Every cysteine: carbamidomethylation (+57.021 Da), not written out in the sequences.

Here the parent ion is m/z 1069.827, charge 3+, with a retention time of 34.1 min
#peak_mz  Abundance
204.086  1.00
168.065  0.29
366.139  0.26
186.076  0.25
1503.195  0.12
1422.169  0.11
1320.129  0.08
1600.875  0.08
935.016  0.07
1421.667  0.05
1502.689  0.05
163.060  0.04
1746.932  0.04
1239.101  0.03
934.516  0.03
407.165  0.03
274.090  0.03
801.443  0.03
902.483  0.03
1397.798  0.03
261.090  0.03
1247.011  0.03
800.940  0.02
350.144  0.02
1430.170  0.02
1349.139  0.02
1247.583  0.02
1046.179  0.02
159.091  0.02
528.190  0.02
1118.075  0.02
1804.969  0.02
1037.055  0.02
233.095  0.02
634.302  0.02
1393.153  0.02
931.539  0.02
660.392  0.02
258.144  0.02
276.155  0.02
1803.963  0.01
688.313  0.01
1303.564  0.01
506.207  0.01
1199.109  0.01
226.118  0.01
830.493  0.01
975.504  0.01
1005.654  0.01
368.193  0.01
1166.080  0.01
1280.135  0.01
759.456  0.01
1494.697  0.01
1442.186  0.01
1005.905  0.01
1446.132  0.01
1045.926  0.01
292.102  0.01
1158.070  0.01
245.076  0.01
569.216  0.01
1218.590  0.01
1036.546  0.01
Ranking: {"VPGNVTAVLGETLK plus an N-glycan near 1810 Da; its composition is open": 0.90}
Measured neutral mass: 3206.459 Da
Identified fragments:
m/z 204.086: HexNAc
m/z 168.065: HexNAc-2H2O
m/z 366.139: HexHexNAc
m/z 186.076: HexNAc-H2O
m/z 1600.875: Y1
m/z 1746.932: Y1+Fuc
m/z 801.443: Y1++ M+1
m/z 902.483: Y2++
m/z 1397.798: Y0
m/z 800.940: Y1++
m/z 528.190: Hex2HexNAc
m/z 1804.969: Y2 M+1
m/z 931.539: y(9)
m/z 660.392: y(6)
m/z 1803.963: Y2
m/z 830.493: y(8)
m/z 975.504: Y2+Fuc++
m/z 368.193: b(4)
m/z 759.456: y(7)

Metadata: The digest was prepared with trypsin. Precursors were fragmented using HCD.